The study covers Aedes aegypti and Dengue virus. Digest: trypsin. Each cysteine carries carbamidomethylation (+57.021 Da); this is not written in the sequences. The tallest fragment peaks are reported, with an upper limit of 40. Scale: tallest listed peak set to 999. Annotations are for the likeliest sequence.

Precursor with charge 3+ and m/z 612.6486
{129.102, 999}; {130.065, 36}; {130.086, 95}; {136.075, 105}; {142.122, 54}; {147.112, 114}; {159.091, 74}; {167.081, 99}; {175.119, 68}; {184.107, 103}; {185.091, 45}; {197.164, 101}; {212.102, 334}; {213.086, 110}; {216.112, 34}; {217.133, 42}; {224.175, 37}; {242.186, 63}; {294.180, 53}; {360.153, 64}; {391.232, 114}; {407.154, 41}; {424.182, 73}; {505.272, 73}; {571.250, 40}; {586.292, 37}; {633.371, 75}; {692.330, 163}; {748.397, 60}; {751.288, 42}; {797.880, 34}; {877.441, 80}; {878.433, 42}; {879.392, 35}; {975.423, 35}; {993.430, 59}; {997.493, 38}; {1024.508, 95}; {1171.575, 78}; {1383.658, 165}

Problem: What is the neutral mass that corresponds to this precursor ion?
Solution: The expression (m/z − 1.00728) × 3 evaluates to 1834.924 Da.

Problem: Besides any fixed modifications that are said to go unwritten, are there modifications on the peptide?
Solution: None to report.

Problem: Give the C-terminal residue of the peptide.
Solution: The residue is lysine (K).

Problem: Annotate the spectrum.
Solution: 147.11 [y(1)] | 294.18 [y(2)] | 391.23 [y(3)] | 505.27 [y(4)] | 633.37 [y(5)] | 748.40 [y(6)] | 877.44 [y(7)] | 1024.51 [y(8)] | 1171.58 [y(9)] | 586.29 [y(9)^2+] | 1383.66 [y(11)] | 692.33 [y(11)^2+] | 797.88 [y(13)^2+] | 242.19 [b(2)] | 129.10 [y(1)-H2O] | 130.09 [y(1)-NH3] | 224.18 [b(2)-H2O] | 360.15 [internal-PDF] | 424.18 [internal-PNPD] | 571.25 [internal-PNPDF] | 751.29 [internal-PDFFED]

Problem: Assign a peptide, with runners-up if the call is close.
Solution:
1. KIPNPDFFEDKNPFK	firm

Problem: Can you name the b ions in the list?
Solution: b2.

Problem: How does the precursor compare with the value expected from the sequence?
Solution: Compared with the calculated m/z (612.6491), the error amounts to -0.8 ppm.

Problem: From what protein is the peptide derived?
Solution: AAEL015100-PA (AaeL_AAEL015100, Q1DH50, Aedes aegypti), residues 394 to 408.